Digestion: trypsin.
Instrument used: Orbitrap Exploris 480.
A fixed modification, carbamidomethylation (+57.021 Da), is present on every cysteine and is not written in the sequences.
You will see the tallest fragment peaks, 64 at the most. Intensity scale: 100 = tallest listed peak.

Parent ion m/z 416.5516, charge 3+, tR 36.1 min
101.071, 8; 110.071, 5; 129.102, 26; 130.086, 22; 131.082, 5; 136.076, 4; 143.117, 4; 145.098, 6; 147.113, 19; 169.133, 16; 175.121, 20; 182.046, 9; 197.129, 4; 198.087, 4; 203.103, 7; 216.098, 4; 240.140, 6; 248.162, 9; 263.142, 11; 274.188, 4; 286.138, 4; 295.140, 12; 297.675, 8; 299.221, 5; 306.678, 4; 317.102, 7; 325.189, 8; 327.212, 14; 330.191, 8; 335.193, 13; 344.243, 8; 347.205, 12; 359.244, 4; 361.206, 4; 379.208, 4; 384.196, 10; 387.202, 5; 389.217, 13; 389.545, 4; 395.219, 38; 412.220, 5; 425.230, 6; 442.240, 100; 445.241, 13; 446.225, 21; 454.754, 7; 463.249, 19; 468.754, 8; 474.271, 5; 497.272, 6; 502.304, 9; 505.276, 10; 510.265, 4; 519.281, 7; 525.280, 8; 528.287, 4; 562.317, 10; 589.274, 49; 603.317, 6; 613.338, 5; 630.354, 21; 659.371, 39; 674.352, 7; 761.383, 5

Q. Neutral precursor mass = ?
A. 1246.633 Da; that is (m/z − 1.00728) times 3.

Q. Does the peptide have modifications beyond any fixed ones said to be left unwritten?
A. Yes, list oxidation on M5.

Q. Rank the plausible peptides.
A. RGLDM(+15.99)PVQSTK [0.99]

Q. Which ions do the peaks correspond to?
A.
mz,ion
147.113,y1
248.162,y2
335.193,y3
463.249,y4
562.317,y5
659.371,y6
330.191,y6^2
327.212,b3
442.240,b4
589.274,b5
295.140,b5^2
129.102,y1-H2O
130.086,y1-NH3
445.241,y4-H2O
446.225,y4-NH3
525.280,b5-CH4SO
286.138,b5-H2O^2
384.196,b7-H2O^2
299.221,a3
395.219,parent-CH4SO^3
169.133,PV-CO internal
197.129,PV internal
198.087,QS-H2O internal
216.098,QS internal
325.189,PVQ internal
412.220,PVQS internal
101.071,immonium Q

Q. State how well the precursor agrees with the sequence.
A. Since the calculated m/z is 416.5519, the error works out to -0.8 ppm.